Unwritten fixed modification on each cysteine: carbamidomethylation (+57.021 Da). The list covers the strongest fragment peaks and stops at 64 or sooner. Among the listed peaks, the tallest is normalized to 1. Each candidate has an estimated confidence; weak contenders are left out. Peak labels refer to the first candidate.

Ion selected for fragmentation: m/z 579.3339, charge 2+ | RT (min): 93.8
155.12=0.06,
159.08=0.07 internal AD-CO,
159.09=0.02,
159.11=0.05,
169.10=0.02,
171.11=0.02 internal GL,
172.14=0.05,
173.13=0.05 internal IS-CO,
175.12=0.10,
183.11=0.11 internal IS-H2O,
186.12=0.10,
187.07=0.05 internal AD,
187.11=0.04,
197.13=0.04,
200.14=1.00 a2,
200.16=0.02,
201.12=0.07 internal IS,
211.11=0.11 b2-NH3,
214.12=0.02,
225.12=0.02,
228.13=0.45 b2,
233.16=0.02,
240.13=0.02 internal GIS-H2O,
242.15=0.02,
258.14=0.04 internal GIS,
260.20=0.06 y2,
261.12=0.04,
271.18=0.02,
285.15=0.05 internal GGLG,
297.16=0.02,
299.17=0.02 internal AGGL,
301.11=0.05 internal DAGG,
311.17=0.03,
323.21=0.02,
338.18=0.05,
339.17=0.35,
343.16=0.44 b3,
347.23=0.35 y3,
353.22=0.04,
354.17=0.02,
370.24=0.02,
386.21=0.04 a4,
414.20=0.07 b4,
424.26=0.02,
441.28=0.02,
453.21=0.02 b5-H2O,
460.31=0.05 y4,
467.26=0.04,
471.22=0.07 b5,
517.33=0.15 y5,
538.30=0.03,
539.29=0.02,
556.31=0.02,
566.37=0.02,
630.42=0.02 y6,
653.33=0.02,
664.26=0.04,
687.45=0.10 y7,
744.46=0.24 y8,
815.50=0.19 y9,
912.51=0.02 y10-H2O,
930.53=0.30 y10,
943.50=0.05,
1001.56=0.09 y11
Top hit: [+27.9949]-KADAGGLGISIK (prob. 45%) / K[+27.9949]ADAGGLGISIK (prob. 40%)
Protein: Alpha-1-syntrophin (Snta1, Q61234)
Protein's organism: Mus musculus
Neutral mass: 1156.653 Da

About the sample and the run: Species sampled: Mus musculus. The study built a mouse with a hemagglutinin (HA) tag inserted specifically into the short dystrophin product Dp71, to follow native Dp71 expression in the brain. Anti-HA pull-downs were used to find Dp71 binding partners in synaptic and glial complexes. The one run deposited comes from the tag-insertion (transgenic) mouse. Anti-HA immunoprecipitation of Dp71 complexes from adult mouse brain tissue; LC-MS/MS on a Q Exactive. Digestion protease: trypsin. Recorded with HCD fragmentation (instrument: Q Exactive).